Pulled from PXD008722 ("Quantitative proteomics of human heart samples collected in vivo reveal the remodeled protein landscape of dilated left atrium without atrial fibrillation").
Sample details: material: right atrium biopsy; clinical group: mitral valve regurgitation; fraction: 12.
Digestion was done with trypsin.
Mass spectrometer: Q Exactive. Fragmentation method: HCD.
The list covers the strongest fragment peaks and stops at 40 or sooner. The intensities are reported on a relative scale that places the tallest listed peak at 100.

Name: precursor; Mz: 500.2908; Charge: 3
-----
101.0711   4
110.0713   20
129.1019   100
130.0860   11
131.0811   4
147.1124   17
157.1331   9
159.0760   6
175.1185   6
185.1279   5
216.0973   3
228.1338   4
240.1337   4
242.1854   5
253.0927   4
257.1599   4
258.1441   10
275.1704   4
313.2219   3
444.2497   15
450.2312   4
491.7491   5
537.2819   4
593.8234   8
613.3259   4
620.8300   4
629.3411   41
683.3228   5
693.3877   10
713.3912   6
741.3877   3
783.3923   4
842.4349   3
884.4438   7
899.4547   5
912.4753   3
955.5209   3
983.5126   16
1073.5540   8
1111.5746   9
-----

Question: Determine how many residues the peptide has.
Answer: Residue count: 13.

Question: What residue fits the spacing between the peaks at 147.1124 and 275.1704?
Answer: Taking the difference yields 128.0580, in agreement with glutamine (Q), residue mass 128.0586.

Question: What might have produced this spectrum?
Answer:
1. IKALADEREVVQK 0.99

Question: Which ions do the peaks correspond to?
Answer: 101.0711 imm(Q), 129.1019 y1-H2O, 130.0860 y1-NH3, 147.1124 y1, 242.1854 b2, 257.1599 y2-H2O, 258.1441 y2-NH3, 275.1704 y2, 313.2219 b3, 444.2497 y7²⁺, 537.2819 y9²⁺, 593.8234 y10²⁺, 620.8300 y11-NH3²⁺, 629.3411 y11²⁺, 693.3877 y12²⁺, 1073.5540 y9